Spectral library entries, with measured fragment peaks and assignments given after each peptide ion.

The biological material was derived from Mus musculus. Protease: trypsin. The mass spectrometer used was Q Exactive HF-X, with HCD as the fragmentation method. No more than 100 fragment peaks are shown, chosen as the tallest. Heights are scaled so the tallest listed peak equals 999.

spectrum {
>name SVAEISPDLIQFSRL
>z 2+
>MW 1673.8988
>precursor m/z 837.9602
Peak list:
| 102.055 | 22 | Imm-E,
| 110.072 | 23 |,
| 120.081 | 81 | Imm-F,
| 120.952 | 30 |,
| 121.065 | 17 |,
| 129.103 | 52 |,
| 130.621 | 36 |,
| 130.733 | 21 |,
| 136.076 | 65 |,
| 147.113 | 26 |,
| 159.091 | 24 |,
| 159.113 | 319 | a2,
| 171.113 | 22 | VA internal,
| 173.093 | 49 | AE-CO internal,
| 173.129 | 22 |,
| 175.119 | 19 |,
| 177.103 | 21 |,
| 187.108 | 349 | b2,
| 197.129 | 18 |,
| 199.071 | 19 |,
| 199.108 | 16 |,
| 201.087 | 370 | AE internal,
| 201.121 | 80 |,
| 213.087 | 24 | PD internal,
| 213.123 | 19 |,
| 215.140 | 56 | EI-CO internal,
| 227.103 | 25 |,
| 240.134 | 41 | b3-H2O,
| 243.134 | 33 | EI internal,
| 249.160 | 30 |,
| 258.145 | 310 | b3,
| 258.176 | 19 |,
| 268.167 | 20 |,
| 270.109 | 19 |,
| 286.178 | 26 |,
| 288.119 | 17 |,
| 288.205 | 26 | y2,
| 300.156 | 33 | VAE internal,
| 303.911 | 33 |,
| 303.956 | 32 |,
| 312.157 | 45 | EIS-H2O internal,
| 314.171 | 132 | AEI internal,
| 324.154 | 20 |,
| 326.169 | 24 | PDL internal,
| 328.150 | 16 |,
| 330.166 | 25 | EIS internal,
| 340.188 | 18 |,
| 341.182 | 27 |,
| 358.212 | 31 | y3-NH3,
| 359.193 | 98 | a4,
| 369.176 | 123 | b4-H2O,
| 375.235 | 65 | y3,
| 383.193 | 65 |,
| 387.188 | 602 | b4,
| 401.203 | 92 | AEIS internal,
| 429.197 | 20 |,
| 438.199 | 17 |,
| 454.265 | 24 |,
| 455.251 | 25 |,
| 456.208 | 61 |,
| 472.278 | 68 | a5,
| 474.220 | 51 |,
| 482.262 | 70 | b5-H2O,
| 500.272 | 85 | b5,
| 522.305 | 101 | y4,
| 526.287 | 22 |,
| 542.283 | 24 |,
| 544.809 | 115 | y9++,
| 551.286 | 21 |,
| 567.314 | 16 | PDLIQ internal,
| 569.293 | 60 | b6-H2O,
| 587.306 | 59 | b6,
| 588.321 | 68 | y10++,
| 643.335 | 16 |,
| 650.363 | 205 | y5,
| 654.343 | 17 |,
| 735.898 | 16 | y13-H2O++,
| 763.450 | 97 | y6,
| 876.532 | 158 | y7,
| 912.457 | 17 |,
| 923.463 | 22 |,
| 949.495 | 15 |,
| 957.511 | 17 |,
| 975.524 | 17 |,
| 991.564 | 50 | y8,
| 992.550 | 29 |,
| 1044.521 | 20 |,
| 1062.553 | 21 |,
| 1071.584 | 15 | y9-NH3,
| 1088.611 | 939 | y9,
| 1088.896 | 17 |,
| 1089.343 | 16 |,
| 1157.625 | 26 | y10-H2O,
| 1175.644 | 999 | y10,
| 1176.957 | 17 |,
| 1204.639 | 20 |,
| 1288.728 | 290 | y11,
| 1417.779 | 67 | y12,
| 1488.804 | 80 | y13,
| 1490.791 | 17 |
}
Reliability: 99%